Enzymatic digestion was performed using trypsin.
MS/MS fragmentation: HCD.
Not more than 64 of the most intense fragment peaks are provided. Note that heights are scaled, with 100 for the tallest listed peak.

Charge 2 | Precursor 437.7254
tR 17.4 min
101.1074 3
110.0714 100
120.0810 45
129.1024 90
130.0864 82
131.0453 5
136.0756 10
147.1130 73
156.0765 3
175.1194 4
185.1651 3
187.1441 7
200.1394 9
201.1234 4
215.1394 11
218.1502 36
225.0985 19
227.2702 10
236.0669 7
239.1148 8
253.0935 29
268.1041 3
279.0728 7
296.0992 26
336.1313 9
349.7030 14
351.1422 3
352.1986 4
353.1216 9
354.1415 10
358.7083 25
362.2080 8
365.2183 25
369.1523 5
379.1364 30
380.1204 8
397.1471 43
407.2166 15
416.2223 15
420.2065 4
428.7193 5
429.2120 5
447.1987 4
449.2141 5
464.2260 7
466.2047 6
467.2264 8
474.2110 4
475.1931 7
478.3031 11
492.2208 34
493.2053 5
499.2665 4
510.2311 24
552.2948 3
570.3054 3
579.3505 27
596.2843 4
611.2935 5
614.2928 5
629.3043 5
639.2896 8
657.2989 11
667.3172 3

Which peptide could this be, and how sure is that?
(carb)-DHTLFAK (90%)

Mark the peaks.
110.0714 -> imm. H | 129.1024 -> y(1)-H2O+ | 130.0864 -> y(1)-NH3+ | 147.1130 -> y(1)+ | 120.0810 -> imm. F | 397.1471 -> b(3)+ | 218.1502 -> y(2)+ | 492.2208 -> b(4)-H2O+ | 379.1364 -> b(3)-H2O+ | 579.3505 -> y(5)+ | 296.0992 -> b(2)+ | 365.2183 -> y(3)+ | 358.7083 -> y(6)++ | 510.2311 -> b(4)+ | 349.7030 -> y(6)-H2O++ | 215.1394 -> TL internal | 478.3031 -> y(4)+ | 657.2989 -> b(5)+ | 200.1394 -> y(2)-H2O+ | 239.1148 -> HT internal | 362.2080 -> TLF internal | 639.2896 -> b(5)-H2O+ | 187.1441 -> TL-CO internal | 429.2120 -> prec-NH3++ | 629.3043 -> a(5)+ | 131.0453 -> a(1)+ | 369.1523 -> a(3)+ | 428.7193 -> prec-H2O++ | 499.2665 -> HTLF internal | 352.1986 -> HTL internal | 201.1234 -> y(2)-NH3+ | 268.1041 -> a(2)+ | 101.1074 -> imm. K

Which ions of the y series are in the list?
y1, y2, y3, y4, y5 and y6.

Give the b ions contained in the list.
b2, b3, b4 and b5.

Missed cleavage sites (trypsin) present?
Zero.